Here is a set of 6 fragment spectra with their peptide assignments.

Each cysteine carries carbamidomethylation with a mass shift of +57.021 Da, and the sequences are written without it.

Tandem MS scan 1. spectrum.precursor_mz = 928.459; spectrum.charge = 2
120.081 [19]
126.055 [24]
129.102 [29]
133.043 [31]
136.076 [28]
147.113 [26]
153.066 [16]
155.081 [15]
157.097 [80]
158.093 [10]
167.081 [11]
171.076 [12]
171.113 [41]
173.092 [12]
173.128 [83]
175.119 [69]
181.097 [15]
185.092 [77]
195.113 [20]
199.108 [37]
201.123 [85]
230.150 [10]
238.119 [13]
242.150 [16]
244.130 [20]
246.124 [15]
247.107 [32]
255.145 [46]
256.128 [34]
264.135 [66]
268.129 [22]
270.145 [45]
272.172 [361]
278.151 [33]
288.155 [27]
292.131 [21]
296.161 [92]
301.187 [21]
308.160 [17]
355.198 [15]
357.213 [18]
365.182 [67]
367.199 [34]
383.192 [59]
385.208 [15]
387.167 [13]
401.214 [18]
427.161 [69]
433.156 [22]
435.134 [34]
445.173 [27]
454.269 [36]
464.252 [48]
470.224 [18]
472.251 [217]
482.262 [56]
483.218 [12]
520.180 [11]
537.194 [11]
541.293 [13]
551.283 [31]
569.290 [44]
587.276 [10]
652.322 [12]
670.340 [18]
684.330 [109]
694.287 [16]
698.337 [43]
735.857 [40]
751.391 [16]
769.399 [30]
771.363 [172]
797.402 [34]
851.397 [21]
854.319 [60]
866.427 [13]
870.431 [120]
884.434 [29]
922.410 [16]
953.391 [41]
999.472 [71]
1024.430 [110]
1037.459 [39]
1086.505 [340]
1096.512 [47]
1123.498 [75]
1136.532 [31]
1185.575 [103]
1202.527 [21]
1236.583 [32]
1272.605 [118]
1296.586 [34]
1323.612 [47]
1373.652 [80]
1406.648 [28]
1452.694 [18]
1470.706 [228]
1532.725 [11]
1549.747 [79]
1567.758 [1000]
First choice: SLSPPTSVSEVSPDAEPR as its M+1 isotope
Certainty: 0.99
What each peak is: int(SP-CO) 157.097 | y1-NH3 158.093 | int(SP-H2O) 167.081 | int(PT-CO) 171.113 | a2 173.128 | y1 175.119 | int(PT-H2O) 181.097 | int(SP) 185.092 | int(PP) 195.113 | int(PT) 199.108 | b2 201.123 | y2-NH3 255.145 | b3-H2O 270.145 | y2 272.172 | int(PPT-H2O) 278.151 | b3 288.155 | int(PPT) 296.161 | a4 357.213 | b4-H2O 367.199 | int(SPPT) 383.192 | b4 385.208 | y3 401.214 | b5-H2O 464.252 | y4 472.251 | b5 482.262 | int(PPTSVS) 569.290 | y5 587.276 | b7 670.340 | y6 684.330 | y14++ 735.857 | b8-H2O 751.391 | y7 771.363 | y8 870.431 | y17++ 884.434 | y9 999.472 | y10 1086.505 | y11 1185.575 | y12 1272.605 | y13 1373.652 | y14-H2O 1452.694 | y14 1470.706 | y15-H2O 1549.747 | y15 1567.758

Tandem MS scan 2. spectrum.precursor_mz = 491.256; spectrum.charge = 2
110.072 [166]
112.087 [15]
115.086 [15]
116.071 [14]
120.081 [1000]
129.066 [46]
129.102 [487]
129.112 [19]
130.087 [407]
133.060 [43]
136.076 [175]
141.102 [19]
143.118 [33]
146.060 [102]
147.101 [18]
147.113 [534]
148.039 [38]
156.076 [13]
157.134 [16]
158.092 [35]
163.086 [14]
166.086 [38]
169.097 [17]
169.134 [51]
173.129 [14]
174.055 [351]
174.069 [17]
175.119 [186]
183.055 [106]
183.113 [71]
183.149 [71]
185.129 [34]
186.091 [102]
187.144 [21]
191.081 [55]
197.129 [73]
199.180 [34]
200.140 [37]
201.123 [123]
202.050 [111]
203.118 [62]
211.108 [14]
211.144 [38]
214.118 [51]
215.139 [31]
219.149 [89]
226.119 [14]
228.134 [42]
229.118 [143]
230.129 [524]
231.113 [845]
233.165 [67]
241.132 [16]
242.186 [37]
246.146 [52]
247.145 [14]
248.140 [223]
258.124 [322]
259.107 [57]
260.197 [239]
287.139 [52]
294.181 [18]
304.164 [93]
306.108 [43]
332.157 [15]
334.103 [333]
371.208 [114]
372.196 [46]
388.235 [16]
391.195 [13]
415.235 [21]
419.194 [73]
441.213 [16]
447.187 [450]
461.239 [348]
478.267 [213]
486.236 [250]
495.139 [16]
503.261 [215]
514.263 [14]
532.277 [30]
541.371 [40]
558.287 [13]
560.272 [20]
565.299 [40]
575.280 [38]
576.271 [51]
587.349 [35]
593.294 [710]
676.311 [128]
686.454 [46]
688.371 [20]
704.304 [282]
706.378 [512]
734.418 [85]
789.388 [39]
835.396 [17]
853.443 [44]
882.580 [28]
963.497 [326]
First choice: QFLDW(diox)LK
Certainty: 0.90
What each peak is: F immonium 120.081 | y1-H2O 129.102 | y1-NH3 130.087 | y1 147.113 | int(LD-CO) 201.123 | int(LD) 229.118 | y2-H2O 242.186 | a2 248.140 | b2-H2O 258.124 | b2-NH3 259.107 | y2 260.197 | int(DW(diox)-CO) 306.108 | int(DW(diox)) 334.103 | b3-H2O 371.208 | b3-NH3 372.196 | int(LDW(diox)) 447.187 | y3-NH3 461.239 | y3 478.267 | b4-H2O 486.236 | int(LDW(diox)L) 560.272 | y4-H2O 575.280 | y4-NH3 576.271 | y4 593.294 | y5-H2O 688.371 | b5-H2O 704.304 | y5 706.378 | b6 835.396 | y6 853.443

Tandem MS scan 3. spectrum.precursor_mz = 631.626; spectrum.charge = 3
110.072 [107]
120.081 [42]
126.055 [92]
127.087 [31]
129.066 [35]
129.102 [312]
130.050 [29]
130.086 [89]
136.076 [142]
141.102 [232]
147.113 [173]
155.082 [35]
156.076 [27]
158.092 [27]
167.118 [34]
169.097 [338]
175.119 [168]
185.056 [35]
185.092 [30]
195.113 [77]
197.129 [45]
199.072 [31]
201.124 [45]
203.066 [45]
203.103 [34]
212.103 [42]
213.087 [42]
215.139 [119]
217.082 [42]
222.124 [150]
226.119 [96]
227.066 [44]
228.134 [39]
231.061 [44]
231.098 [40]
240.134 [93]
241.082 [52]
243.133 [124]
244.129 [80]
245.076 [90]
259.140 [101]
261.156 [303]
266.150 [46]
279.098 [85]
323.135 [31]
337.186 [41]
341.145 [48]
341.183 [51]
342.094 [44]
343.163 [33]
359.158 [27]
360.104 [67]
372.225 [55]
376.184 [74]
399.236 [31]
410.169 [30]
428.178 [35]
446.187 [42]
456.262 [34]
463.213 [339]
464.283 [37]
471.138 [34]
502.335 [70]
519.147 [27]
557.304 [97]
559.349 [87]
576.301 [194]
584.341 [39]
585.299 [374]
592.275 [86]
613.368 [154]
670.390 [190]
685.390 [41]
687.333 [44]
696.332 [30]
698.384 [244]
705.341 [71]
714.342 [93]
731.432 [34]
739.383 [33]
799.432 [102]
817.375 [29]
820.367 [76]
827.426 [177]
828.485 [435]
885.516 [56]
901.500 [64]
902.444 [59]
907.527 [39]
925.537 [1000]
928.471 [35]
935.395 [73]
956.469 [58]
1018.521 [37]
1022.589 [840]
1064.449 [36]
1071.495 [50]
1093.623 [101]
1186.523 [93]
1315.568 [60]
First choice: IERGELEEDDEISDNK as its M+2 isotope
Certainty: 0.99
What each peak is: y1-H2O 129.102 | y1-NH3 130.086 | y1 147.113 | a2 215.139 | b2 243.133 | y2-NH3 244.129 | y2 261.156 | b6-NH3++ 341.183 | int(EDD-H2O) 342.094 | y3-NH3 359.158 | int(EDD) 360.104 | y3 376.184 | b3 399.236 | y4-NH3 446.187 | b4 456.262 | y4 463.213 | a5 557.304 | y5 576.301 | b5 585.299 | a6 670.390 | y6-H2O 687.333 | b6 698.384 | y6 705.341 | a7 799.432 | y7 820.367 | b7 827.426 | a8 928.471 | y8 935.395 | b8 956.469 | y9 1064.449 | b9 1071.495 | b10 1186.523 | b11 1315.568

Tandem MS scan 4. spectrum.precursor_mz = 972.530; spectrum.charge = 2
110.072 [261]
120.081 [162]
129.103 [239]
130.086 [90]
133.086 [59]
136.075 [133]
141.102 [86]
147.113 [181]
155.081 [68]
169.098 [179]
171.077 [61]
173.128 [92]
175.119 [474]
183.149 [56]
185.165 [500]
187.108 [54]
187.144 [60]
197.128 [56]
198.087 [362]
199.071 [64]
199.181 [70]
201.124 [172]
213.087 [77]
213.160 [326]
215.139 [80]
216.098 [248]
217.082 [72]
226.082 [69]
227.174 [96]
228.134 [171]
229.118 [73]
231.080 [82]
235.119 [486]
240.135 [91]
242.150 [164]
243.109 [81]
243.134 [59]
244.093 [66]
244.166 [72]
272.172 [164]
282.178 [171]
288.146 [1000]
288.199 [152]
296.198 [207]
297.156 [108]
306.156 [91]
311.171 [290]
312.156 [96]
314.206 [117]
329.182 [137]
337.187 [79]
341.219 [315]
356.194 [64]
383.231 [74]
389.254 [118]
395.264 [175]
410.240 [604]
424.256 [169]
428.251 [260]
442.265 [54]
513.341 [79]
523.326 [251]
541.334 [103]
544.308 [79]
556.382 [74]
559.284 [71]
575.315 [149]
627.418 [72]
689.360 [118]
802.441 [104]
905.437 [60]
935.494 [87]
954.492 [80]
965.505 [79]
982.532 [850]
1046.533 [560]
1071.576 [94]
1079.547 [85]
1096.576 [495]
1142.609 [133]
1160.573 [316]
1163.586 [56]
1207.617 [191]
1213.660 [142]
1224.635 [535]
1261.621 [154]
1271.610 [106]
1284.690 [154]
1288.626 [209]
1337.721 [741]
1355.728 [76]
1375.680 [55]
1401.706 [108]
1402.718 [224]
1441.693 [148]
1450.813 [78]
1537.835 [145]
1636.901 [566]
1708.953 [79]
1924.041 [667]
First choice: HPAPALAAAAATVLQPATDR as its M+2 isotope
Certainty: 0.90
What each peak is: H immonium 110.072 | y1 175.119 | b2 235.119 | int(APA) 240.135 | b3-H2O 288.146 | int(TVL-H2O) 296.198 | int(QPA) 297.156 | b3 306.156 | int(TVL) 314.206 | int(PAPA) 337.187 | int(VLQ) 341.219 | int(LQPA) 410.240 | int(PALAA) 424.256 | int(TVLQ) 442.265 | y5 559.284 | y9-H2O 982.532 | y10 1071.576 | y12 1213.660 | y13 1284.690 | y14-H2O 1337.721 | y14 1355.728 | y15-H2O 1450.813 | y17 1636.901

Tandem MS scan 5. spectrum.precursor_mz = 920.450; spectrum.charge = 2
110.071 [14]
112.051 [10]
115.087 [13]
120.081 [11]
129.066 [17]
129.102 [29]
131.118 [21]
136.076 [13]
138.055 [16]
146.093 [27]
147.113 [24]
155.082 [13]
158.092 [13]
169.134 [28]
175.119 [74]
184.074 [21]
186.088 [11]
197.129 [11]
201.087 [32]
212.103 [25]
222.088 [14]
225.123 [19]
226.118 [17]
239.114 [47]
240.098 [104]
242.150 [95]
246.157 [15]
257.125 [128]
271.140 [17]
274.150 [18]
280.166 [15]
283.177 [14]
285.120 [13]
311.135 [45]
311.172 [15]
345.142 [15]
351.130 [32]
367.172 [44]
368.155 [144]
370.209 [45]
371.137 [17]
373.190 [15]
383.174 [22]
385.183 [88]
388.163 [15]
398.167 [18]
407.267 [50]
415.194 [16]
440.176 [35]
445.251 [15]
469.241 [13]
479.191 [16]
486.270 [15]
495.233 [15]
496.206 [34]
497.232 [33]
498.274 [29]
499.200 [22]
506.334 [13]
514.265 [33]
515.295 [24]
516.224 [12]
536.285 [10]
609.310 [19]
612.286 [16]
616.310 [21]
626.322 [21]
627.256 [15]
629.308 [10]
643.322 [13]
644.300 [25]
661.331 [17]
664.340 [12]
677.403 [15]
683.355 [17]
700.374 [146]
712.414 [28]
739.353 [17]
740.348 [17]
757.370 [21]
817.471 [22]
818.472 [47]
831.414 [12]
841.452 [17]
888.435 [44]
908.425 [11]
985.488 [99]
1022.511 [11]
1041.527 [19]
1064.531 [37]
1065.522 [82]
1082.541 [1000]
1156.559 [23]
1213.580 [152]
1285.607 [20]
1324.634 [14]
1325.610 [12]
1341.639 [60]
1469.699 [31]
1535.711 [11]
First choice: IQQQQMPPGMPSAAQAR as its M+1 isotope
Certainty: 0.90
What each peak is: int(PG) 155.082 | y1-NH3 158.092 | y1 175.119 | b2-NH3 225.123 | b2 242.150 | y2 246.157 | int(QQ) 257.125 | int(AAQ) 271.140 | b3 370.209 | int(MPPG) 383.174 | int(QQQ) 385.183 | int(QQM) 388.163 | y4 445.251 | int(QQQM) 516.224 | b5 626.322 | y7 700.374 | b6-H2O 739.353 | b6 757.370 | y8 831.414 | y9 888.435 | y10 985.488 | y11-H2O 1064.531 | y11-NH3 1065.522 | y11 1082.541 | y12 1213.580 | y13 1341.639 | y14 1469.699

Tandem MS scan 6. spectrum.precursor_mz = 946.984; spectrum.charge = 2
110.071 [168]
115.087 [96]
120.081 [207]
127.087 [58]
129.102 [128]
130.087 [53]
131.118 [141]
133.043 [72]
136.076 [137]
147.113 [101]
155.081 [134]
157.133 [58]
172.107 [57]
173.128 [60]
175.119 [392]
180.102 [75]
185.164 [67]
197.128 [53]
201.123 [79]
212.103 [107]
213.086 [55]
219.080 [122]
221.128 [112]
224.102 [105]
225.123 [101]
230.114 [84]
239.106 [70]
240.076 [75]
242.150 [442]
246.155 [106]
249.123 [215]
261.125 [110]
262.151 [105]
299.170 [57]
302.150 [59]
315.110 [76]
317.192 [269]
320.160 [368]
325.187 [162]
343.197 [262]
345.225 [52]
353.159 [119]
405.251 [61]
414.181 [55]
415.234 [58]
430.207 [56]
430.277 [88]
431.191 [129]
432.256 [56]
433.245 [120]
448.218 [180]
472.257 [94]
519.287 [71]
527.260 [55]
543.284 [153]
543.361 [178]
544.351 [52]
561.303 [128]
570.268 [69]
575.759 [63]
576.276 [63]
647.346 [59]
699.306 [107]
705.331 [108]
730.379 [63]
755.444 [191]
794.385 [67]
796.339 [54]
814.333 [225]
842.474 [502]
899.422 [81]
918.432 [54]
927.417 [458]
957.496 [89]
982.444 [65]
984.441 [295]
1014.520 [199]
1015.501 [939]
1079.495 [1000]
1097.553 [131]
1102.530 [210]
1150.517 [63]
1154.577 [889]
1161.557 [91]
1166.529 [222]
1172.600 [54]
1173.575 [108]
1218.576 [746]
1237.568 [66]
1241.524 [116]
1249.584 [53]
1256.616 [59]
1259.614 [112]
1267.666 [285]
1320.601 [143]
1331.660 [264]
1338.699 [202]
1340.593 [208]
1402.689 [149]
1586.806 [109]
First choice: IQTFAIGM(ox)GDSPDLIAAR as its M+1 isotope
Certainty: 0.99
What each peak is: F immonium 120.081 | y1 175.119 | b2-NH3 225.123 | b2 242.150 | y2 246.155 | int(TFA-H2O) 302.150 | y3 317.192 | int(TFA) 320.160 | b3-H2O 325.187 | b3 343.197 | y4 430.277 | int(TFAI) 433.245 | int(QTFA) 448.218 | b4-H2O 472.257 | y5 543.361 | b5 561.303 | y7 755.444 | y8 842.474 | b9-NH3 918.432 | y9 957.496 | y10 1014.520 | y11-CH4SO 1097.553 | y12-CH4SO 1154.577 | y11 1161.557 | y12 1218.576 | y13-CH4SO 1267.666 | y13 1331.660 | y14-CH4SO 1338.699 | y14 1402.689 | y16-CH4SO 1586.806

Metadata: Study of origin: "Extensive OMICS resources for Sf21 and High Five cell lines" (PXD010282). The study covers Spodoptera frugiperda and Trichoplusia ni. Protein cleavage by trypsin. These are deconvoluted peaks, so an ion of higher charge, the precursor included, can appear at its 1+ m/z.